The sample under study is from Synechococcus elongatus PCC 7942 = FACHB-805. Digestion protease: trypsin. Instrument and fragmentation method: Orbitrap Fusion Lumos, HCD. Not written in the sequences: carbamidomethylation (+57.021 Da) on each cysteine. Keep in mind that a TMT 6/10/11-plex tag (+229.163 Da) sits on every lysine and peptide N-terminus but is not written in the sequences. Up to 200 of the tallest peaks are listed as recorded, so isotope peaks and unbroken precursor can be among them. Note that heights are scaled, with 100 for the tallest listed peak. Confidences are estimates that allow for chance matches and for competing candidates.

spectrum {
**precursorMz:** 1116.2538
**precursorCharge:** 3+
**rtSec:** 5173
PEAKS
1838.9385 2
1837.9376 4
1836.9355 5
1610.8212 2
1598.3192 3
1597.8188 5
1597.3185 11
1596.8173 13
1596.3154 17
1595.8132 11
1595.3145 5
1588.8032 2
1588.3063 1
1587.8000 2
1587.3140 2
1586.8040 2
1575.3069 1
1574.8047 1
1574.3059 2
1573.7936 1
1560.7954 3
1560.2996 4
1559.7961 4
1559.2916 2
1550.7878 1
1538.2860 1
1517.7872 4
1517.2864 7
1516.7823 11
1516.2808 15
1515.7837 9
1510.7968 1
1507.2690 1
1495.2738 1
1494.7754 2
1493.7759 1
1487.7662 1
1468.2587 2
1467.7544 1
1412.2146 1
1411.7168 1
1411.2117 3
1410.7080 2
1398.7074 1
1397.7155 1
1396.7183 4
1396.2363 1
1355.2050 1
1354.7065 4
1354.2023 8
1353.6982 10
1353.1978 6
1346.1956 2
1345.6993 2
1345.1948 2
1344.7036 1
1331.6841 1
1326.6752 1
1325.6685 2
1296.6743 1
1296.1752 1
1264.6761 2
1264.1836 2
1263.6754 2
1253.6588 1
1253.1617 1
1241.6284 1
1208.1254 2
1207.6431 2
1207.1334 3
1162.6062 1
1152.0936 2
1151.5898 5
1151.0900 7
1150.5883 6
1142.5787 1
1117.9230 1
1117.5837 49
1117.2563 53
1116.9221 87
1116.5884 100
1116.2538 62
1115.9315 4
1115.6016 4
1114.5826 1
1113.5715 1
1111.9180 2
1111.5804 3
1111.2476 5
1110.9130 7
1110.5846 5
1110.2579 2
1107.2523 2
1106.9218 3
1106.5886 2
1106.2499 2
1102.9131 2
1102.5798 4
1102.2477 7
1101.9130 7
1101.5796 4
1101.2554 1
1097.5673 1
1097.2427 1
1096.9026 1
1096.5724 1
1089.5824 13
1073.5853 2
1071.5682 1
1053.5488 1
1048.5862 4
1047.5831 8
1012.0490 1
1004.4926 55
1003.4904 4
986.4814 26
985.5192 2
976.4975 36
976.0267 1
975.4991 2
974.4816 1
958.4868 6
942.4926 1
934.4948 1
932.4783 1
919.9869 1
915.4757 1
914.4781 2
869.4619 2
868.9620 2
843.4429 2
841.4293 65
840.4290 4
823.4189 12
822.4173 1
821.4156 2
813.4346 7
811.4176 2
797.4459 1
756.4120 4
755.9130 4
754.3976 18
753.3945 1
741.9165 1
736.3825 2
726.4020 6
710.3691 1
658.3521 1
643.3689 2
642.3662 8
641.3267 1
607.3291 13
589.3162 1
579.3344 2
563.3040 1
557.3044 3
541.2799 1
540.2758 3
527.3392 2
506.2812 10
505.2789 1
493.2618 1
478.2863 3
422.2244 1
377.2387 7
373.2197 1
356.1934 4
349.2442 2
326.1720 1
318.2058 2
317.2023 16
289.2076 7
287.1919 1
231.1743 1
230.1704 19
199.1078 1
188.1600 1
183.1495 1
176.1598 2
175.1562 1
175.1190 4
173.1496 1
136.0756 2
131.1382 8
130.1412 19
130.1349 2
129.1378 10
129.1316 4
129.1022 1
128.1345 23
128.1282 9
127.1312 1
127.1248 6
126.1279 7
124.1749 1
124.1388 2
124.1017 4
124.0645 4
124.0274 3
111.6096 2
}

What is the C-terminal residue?
R, that is, arginine.

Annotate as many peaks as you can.
- y1, 175.12
- y3, 373.22
- y5, 557.30
- y6, 658.35
- y7, 821.42
- y8, 934.49
- y9, 1047.58
- y10, 1162.61
- y11, 1325.67
- y12, 1396.72
- y16, 1836.94
- y23^2+, 1296.18
- y24^2+, 1353.20
- y25^2+, 1410.71
- y27^2+, 1515.78
- b1, 317.20
- b3, 527.34
- b4, 642.37
- b6, 843.44
- b7, 914.48
- b8, 985.52
- b9, 1113.57
- b10, 1241.63
- b12^2+, 755.91
- b14^2+, 868.96
- b16^2+, 976.03
- b19^2+, 1150.59
- b20^2+, 1207.13
- b21^2+, 1263.68
- b22^2+, 1345.19
- b25^2+, 1487.77
- y3-NH3, 356.19
- y5-NH3, 540.28
- y6-NH3, 641.33
- y27-NH3^2+, 1507.27
- a1, 289.21
- p-H2O^3+, 1110.26
- p-NH3^3+, 1110.58
- p^3+, 1116.25
- internal-PLD, 326.17
- Y immonium, 136.08
- cleaved tag, 230.17
- tag reporter, 126.13
- tag reporter, 127.12
- tag reporter, 127.13
- tag reporter, 128.13
- tag reporter, 128.13
- tag reporter, 129.13
- tag reporter, 129.14
- tag reporter, 130.13
- tag reporter, 130.14
- tag reporter, 131.14
- cleaved tag 13C, 231.17
- b1 13C, 318.21
- y5-NH3 13C, 541.28
- b4 13C, 643.37
- b12^2+ 13C, 756.41
- y7 13C, 822.42
- b14^2+ 13C, 869.46
- b7 13C, 915.48
- y9 13C, 1048.59
- p-NH3^3+ 13C, 1110.91
- p-NH3^3+ 13C2, 1111.25
- p-NH3^3+ 13C3, 1111.58
- b9 13C, 1114.58
- p^3+ 13C, 1116.59
- p^3+ 13C2, 1116.92
- p^3+ 13C3, 1117.26
- b19^2+ 13C, 1151.09
- b19^2+ 13C2, 1151.59
- b19^2+ 13C3, 1152.09
- b20^2+ 13C, 1207.64
- b20^2+ 13C2, 1208.13
- b21^2+ 13C, 1264.18
- b21^2+ 13C2, 1264.68
- y23^2+ 13C, 1296.67
- y11 13C, 1326.68
- b22^2+ 13C, 1345.70
- b22^2+ 13C2, 1346.20
- y24^2+ 13C, 1353.70
- y24^2+ 13C2, 1354.20
- y24^2+ 13C3, 1354.71
- y12 13C, 1397.72
- y12 13C2, 1398.71
- y25^2+ 13C, 1411.21
- y25^2+ 13C2, 1411.72
- y25^2+ 13C3, 1412.21
- y27^2+ 13C, 1516.28
- y27^2+ 13C2, 1516.78
- y27^2+ 13C3, 1517.29
- y16 13C, 1837.94
- y16 13C2, 1838.94

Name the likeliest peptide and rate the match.
SPLDNSAAQQLRPETIAYDLIYTPSPTR, probability 99%

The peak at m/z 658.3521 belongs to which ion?
The ion observed at m/z 658.3521 is y6. It represents the last 6 residues (TPSPTR), charge 1+.

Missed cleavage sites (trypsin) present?
Count: 0.